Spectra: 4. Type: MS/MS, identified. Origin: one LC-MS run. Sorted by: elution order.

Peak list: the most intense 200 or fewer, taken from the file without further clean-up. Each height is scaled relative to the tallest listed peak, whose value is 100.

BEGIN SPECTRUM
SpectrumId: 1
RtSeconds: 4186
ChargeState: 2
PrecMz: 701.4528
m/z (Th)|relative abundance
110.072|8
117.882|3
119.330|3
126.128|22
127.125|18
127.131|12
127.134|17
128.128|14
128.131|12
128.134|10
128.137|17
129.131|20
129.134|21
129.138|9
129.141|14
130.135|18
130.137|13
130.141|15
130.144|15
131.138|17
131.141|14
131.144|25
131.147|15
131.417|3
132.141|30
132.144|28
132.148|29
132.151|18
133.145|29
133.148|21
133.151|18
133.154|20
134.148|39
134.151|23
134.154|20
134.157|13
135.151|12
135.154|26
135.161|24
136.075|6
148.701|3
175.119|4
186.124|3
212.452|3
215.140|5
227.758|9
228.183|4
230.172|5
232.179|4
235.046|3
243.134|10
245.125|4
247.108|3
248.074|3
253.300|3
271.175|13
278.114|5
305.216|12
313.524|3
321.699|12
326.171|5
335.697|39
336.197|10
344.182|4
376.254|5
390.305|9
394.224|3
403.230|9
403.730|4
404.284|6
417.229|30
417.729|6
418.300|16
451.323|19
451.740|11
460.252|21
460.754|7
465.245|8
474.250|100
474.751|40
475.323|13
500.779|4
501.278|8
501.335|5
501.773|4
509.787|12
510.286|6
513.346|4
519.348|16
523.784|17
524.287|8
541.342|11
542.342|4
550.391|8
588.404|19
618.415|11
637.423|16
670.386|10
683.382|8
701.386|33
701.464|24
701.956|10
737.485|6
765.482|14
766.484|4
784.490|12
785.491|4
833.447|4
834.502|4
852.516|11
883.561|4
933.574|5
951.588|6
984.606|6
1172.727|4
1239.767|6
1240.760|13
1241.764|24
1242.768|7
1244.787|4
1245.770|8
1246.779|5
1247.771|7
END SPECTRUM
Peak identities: 451.323 = y1 +K(+304.21) | 550.391 = y2 +V | 637.423 = y3 +S | 784.490 = y4 +F | 883.561 = y5 +V | 984.606 = y6 +T | 418.300 = b1 +(+304.21)-L | 519.348 = b2 +T | 618.415 = b3 +V | 765.482 = b4 +F | 852.516 = b5 +S | 951.588 = b6 +V | 766.484 = y4-H2O | 501.335 = b2-H2O | 834.502 = b5-H2O | 933.574 = b6-H2O | 390.305 = a1 | 737.485 = a4 | 305.216 = cleaved tag | 126.128 = reporter | 127.125 = reporter | 127.131 = reporter | 127.134 = reporter | 128.128 = reporter | 128.131 = reporter | 128.134 = reporter | 128.137 = reporter | 129.131 = reporter | 129.134 = reporter | 129.138 = reporter | 129.141 = reporter | 130.135 = reporter | 130.137 = reporter | 130.141 = reporter | 130.144 = reporter | 131.138 = reporter | 131.141 = reporter | 131.144 = reporter | 131.147 = reporter | 132.141 = reporter | 132.144 = reporter | 132.148 = reporter | 132.151 = reporter | 133.145 = reporter | 133.148 = reporter | 133.151 = reporter | 133.154 = reporter | 134.148 = reporter | 134.151 = reporter | 134.154 = reporter | 134.157 = reporter | 135.151 = reporter | 135.154 = reporter | 135.161 = reporter | 785.491 = y4 iso1
Top hit: (+304.21)-LTVFSVK(+304.21)
Assignment confidence: high, 99%
Error: +1.6 ppm
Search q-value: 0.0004
Protein: Dystrobrevin beta (DTNB, O60941)
Residues: 127-133
Measured neutral mass: 1400.891 Da
Stretches of unproven order: none

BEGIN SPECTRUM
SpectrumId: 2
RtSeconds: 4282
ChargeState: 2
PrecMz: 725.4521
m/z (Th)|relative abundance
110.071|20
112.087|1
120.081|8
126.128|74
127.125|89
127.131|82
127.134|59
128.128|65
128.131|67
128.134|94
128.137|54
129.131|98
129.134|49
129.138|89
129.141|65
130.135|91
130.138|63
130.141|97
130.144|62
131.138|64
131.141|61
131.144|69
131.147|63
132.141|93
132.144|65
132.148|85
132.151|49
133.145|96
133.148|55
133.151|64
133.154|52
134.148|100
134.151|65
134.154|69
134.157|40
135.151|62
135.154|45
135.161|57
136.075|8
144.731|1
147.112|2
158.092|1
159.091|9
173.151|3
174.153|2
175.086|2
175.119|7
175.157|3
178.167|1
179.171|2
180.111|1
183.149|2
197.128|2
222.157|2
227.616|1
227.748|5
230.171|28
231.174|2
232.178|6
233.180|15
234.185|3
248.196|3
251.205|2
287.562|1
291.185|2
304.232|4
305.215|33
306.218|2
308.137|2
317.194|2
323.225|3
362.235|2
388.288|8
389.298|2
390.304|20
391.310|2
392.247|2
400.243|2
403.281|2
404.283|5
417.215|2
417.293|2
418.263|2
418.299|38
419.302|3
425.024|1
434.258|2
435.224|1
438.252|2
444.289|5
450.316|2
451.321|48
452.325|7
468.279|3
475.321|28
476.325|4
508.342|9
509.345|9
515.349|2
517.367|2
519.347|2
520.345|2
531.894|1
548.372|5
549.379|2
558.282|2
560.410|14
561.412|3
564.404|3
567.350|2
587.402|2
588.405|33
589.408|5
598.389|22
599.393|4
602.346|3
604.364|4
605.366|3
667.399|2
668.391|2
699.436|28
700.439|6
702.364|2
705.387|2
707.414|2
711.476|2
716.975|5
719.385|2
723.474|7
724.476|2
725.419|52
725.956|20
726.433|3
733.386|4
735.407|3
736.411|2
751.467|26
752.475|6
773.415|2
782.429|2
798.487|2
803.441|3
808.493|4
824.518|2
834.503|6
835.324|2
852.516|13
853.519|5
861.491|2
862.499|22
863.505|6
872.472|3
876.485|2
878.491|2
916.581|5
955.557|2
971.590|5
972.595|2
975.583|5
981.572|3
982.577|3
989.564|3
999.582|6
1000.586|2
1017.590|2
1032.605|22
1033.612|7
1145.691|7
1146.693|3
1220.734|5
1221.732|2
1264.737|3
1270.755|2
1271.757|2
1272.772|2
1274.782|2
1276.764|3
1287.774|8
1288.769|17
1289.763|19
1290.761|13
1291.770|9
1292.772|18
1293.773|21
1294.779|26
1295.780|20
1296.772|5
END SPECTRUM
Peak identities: 451.321 = y1 +K(+304.21) | 598.389 = y2 +F | 699.436 = y3 +T | 862.499 = y4 +Y | 975.583 = y5 +L | 1032.605 = y6 +G | 418.299 = b1 +(+304.21)-L | 475.321 = b2 +G | 588.405 = b3 +L | 751.467 = b4 +Y | 852.516 = b5 +T | 999.582 = b6 +F | 834.503 = b5-H2O | 981.572 = b6-H2O | 390.304 = a1 | 560.410 = a3 | 723.474 = a4 | 824.518 = a5 | 971.590 = a6 | 435.224 = int(GLYT) | 120.081 = imm F | 136.075 = imm Y | 305.215 = cleaved tag | 126.128 = reporter | 127.125 = reporter | 127.131 = reporter | 127.134 = reporter | 128.128 = reporter | 128.131 = reporter | 128.134 = reporter | 128.137 = reporter | 129.131 = reporter | 129.134 = reporter | 129.138 = reporter | 129.141 = reporter | 130.135 = reporter | 130.138 = reporter | 130.141 = reporter | 130.144 = reporter | 131.138 = reporter | 131.141 = reporter | 131.144 = reporter | 131.147 = reporter | 132.141 = reporter | 132.144 = reporter | 132.148 = reporter | 132.151 = reporter | 133.145 = reporter | 133.148 = reporter | 133.151 = reporter | 133.154 = reporter | 134.148 = reporter | 134.151 = reporter | 134.154 = reporter | 134.157 = reporter | 135.151 = reporter | 135.154 = reporter | 135.161 = reporter | 306.218 = cleaved tag iso1 | 391.310 = a1 iso1 | 419.302 = b1 iso1 | 452.325 = y1 iso1 | 476.325 = b2 iso1 | 561.412 = a3 iso1 | 589.408 = b3 iso1 | 599.393 = y2 iso1 | 700.439 = y3 iso1 | 724.476 = a4 iso1 | 752.475 = b4 iso1 | 853.519 = b5 iso1 | 863.505 = y4 iso1 | 972.595 = a6 iso1 | 982.577 = b6-H2O iso1 | 1000.586 = b6 iso1 | 1033.612 = y6 iso1
Top hit: (+304.21)-LGLYTFK(+304.21)
Assignment confidence: high, 99%
Error: +0.6 ppm
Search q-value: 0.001
Protein: Bifunctional heparan sulfate N-deacetylase/N-sulfotransferase 1 (NDST1, P52848)
Residues: 538-544
Measured neutral mass: 1448.890 Da
Stretches of unproven order: none

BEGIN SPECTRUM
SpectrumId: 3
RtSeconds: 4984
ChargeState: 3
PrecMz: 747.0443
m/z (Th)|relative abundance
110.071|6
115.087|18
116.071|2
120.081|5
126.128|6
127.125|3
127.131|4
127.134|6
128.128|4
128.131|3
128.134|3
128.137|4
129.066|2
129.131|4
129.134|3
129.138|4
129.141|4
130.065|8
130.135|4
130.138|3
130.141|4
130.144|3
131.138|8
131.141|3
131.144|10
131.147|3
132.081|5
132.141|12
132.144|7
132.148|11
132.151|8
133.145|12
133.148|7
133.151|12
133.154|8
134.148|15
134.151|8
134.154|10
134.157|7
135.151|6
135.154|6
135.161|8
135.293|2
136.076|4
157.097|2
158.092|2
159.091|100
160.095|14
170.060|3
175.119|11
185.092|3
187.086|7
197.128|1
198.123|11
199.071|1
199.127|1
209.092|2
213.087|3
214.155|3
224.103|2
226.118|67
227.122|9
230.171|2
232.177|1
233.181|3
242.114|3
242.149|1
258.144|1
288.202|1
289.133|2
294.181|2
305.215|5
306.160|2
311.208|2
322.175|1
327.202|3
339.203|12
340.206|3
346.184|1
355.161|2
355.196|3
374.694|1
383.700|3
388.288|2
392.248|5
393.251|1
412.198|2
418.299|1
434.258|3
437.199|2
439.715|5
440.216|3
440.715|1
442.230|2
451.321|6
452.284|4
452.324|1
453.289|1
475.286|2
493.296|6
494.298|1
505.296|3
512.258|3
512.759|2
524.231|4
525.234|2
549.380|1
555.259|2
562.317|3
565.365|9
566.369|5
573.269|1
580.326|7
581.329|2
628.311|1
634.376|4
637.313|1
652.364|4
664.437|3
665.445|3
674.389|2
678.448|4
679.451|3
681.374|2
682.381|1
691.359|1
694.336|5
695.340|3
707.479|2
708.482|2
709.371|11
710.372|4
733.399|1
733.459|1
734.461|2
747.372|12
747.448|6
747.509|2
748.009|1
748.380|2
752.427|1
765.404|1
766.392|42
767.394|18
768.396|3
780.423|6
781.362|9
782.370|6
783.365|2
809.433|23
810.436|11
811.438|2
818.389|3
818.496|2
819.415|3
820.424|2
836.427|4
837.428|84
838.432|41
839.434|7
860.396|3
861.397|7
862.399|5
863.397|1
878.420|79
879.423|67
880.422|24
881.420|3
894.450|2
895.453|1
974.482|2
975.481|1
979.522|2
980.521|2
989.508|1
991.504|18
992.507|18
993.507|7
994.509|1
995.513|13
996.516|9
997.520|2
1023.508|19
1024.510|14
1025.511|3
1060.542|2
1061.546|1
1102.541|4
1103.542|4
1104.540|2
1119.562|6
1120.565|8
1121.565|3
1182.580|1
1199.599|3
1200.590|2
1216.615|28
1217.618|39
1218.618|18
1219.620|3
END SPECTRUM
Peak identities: 175.119 = y1 +R | 306.160 = y2 +M | 437.199 = y3 +M | 524.231 = y4 +S | 637.313 = y5 +L | 694.336 = y6 +G | 781.362 = y7 +S | 878.420 = y8 +P | 439.715 = y8++ | 991.504 = y9 +L | 1119.562 = y10 +Q | 1216.615 = y11 +P | 392.248 = b1 +(+304.21)-S | 493.296 = b2 +T | 580.326 = b3 +S | 709.371 = b4 +E | 766.392 = b5 +G | 837.428 = b6 +A | 1023.508 = b7 +W | 1120.565 = b8 +P | 158.092 = y1-NH3 | 289.133 = y2-NH3 | 861.397 = y8-NH3 | 974.482 = y9-NH3 | 1199.599 = y11-NH3 | 475.286 = b2-H2O | 562.317 = b3-H2O | 691.359 = b4-H2O | 819.415 = b6-H2O | 1102.541 = b8-H2O | 681.374 = a4 | 809.433 = a6 | 995.513 = a7 | 129.066 = int(GA) | 157.097 = int(PS-CO) | 185.092 = int(PS) | 198.123 = int(PQ-CO) | 214.155 = int(QL-CO) | 224.103 = int(PSG-H2O) | 226.118 = int(PQ) | 242.114 = int(PSG) | 242.149 = int(QL) | 258.144 = int(SGL) | 339.203 = int(PQL) | 355.196 = int(LPSG) | 412.198 = int(WPQ) | 442.230 = int(PSGLS) | 573.269 = int(PSGLSM) | 159.091 = imm W | 305.215 = cleaved tag | 126.128 = reporter | 127.125 = reporter | 127.131 = reporter | 127.134 = reporter | 128.128 = reporter | 128.131 = reporter | 128.134 = reporter | 128.137 = reporter | 129.131 = reporter | 129.134 = reporter | 129.138 = reporter | 129.141 = reporter | 130.135 = reporter | 130.138 = reporter | 130.141 = reporter | 130.144 = reporter | 131.138 = reporter | 131.141 = reporter | 131.144 = reporter | 131.147 = reporter | 132.141 = reporter | 132.144 = reporter | 132.148 = reporter | 132.151 = reporter | 133.145 = reporter | 133.148 = reporter | 133.151 = reporter | 133.154 = reporter | 134.148 = reporter | 134.151 = reporter | 134.154 = reporter | 134.157 = reporter | 135.151 = reporter | 135.154 = reporter | 135.161 = reporter | 160.095 = imm W iso1 | 199.127 = int(PQ-CO) iso1 | 227.122 = int(PQ) iso1 | 340.206 = int(PQL) iso1 | 393.251 = b1 iso1 | 440.216 = y8++ iso1 | 440.715 = y8++ iso2 | 494.298 = b2 iso1 | 525.234 = y4 iso1 | 581.329 = b3 iso1 | 682.381 = a4 iso1 | 695.340 = y6 iso1 | 710.372 = b4 iso1 | 767.394 = b5 iso1 | 768.396 = b5 iso2 | 782.370 = y7 iso1 | 810.436 = a6 iso1 | 811.438 = a6 iso2 | 820.424 = b6-H2O iso1 | 838.432 = b6 iso1 | 839.434 = b6 iso2 | 862.399 = y8-NH3 iso1 | 863.397 = y8-NH3 iso2 | 879.423 = y8 iso1 | 880.422 = y8 iso2 | 881.420 = y8 iso3 | 975.481 = y9-NH3 iso1 | 992.507 = y9 iso1 | 993.507 = y9 iso2 | 994.509 = y9 iso3 | 996.516 = a7 iso1 | 997.520 = a7 iso2 | 1024.510 = b7 iso1 | 1025.511 = b7 iso2 | 1103.542 = b8-H2O iso1 | 1104.540 = b8-H2O iso2 | 1121.565 = b8 iso1 | 1217.618 = y11 iso1 | 1218.618 = y11 iso2 | 1219.620 = y11 iso3
Top hit: (+304.21)-STSEGAWPQLPSGLSMMR
Assignment confidence: high, 99%
Error: +0.6 ppm
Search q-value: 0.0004
Protein: Gasdermin-D (GSDMD, P57764)
Residues: 250-267
Measured neutral mass: 2238.111 Da
Stretches of unproven order: none

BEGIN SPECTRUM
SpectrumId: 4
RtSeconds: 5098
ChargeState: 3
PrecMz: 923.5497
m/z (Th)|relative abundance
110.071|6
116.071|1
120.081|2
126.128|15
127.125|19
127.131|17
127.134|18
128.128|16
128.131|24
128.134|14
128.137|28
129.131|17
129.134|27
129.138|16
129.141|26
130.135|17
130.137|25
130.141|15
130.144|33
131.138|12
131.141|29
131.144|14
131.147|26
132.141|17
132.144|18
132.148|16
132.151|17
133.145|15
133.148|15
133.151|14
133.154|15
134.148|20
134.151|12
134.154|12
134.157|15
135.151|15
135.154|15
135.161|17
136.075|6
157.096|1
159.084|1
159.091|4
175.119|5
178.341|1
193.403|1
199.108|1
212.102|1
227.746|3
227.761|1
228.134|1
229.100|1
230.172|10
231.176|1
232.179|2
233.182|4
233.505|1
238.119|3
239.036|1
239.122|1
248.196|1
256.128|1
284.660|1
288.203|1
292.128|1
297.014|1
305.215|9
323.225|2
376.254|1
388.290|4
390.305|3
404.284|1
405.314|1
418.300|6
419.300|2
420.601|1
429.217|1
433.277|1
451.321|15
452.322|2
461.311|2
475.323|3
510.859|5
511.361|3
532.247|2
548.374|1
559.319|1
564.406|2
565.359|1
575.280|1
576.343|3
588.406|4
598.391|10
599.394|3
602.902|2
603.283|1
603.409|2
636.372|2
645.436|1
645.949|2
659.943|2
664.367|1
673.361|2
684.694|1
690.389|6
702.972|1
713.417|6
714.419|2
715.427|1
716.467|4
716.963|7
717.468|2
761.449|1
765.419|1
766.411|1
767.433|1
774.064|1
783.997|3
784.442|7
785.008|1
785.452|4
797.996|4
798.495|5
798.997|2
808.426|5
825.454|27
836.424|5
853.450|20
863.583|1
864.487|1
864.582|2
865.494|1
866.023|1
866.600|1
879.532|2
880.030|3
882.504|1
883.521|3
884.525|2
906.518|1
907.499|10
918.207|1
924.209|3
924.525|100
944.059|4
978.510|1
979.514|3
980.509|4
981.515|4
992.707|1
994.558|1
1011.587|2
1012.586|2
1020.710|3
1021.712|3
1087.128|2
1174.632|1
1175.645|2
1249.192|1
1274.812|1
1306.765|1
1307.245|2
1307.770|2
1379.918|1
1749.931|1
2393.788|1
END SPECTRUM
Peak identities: 451.321 = y1 +K(+304.21) | 598.391 = y2 +F | 713.417 = y3 +D | 883.521 = y5 +VA | 1011.587 = y6 +Q | 418.300 = b1 +(+304.21)-L | 475.323 = b2 +G | 588.406 = b3 +I | 1020.710 = b4 +K(+304.21) | 510.859 = b4++ | 602.902 = b6++ +PS | 716.467 = b8++ +IN | 797.996 = b9++ +Y | 879.532 = b10++ +Y | 767.433 = y4-NH3 | 994.558 = y6-NH3 | 390.305 = a1 | 120.081 = imm F | 136.075 = imm Y | 305.215 = cleaved tag | 126.128 = reporter | 127.125 = reporter | 127.131 = reporter | 127.134 = reporter | 128.128 = reporter | 128.131 = reporter | 128.134 = reporter | 128.137 = reporter | 129.131 = reporter | 129.134 = reporter | 129.138 = reporter | 129.141 = reporter | 130.135 = reporter | 130.137 = reporter | 130.141 = reporter | 130.144 = reporter | 131.138 = reporter | 131.141 = reporter | 131.144 = reporter | 131.147 = reporter | 132.141 = reporter | 132.144 = reporter | 132.148 = reporter | 132.151 = reporter | 133.145 = reporter | 133.148 = reporter | 133.151 = reporter | 133.154 = reporter | 134.148 = reporter | 134.151 = reporter | 134.154 = reporter | 134.157 = reporter | 135.151 = reporter | 135.154 = reporter | 135.161 = reporter | 419.300 = b1 iso1 | 452.322 = y1 iso1 | 511.361 = b4++ iso1 | 599.394 = y2 iso1 | 603.409 = b6++ iso1 | 714.419 = y3 iso1 | 715.427 = y3 iso2 | 798.495 = b9++ iso1 | 798.997 = b9++ iso2 | 880.030 = b10++ iso1 | 884.525 = y5 iso1 | 1012.586 = y6 iso1 | 1021.712 = b4 iso1
Top hit: (+304.21)-LGIK(+304.21)PSINYYQVADFK(+304.21)
Assignment confidence: fairly high, 90%
Error: +6.4 ppm
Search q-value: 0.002
Protein: Ribonuclease T2 (RNASET2, O00584)
Residues: 154-169
Measured neutral mass: 2767.627 Da
Stretches of unproven order: P5-S6, I7-N8, V12-A13

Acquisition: Sample source (organism): Homo sapiens. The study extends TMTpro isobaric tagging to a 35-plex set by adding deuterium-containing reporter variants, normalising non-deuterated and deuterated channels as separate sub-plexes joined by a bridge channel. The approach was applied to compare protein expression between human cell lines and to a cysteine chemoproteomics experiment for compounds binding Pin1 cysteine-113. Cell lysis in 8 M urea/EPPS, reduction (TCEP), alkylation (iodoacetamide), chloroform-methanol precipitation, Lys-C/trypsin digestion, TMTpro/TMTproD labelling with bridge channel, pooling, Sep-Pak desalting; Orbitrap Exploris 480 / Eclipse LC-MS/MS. Conditions of this sample: material: cells. The digestion used trypsin. Fragmentation: HCD.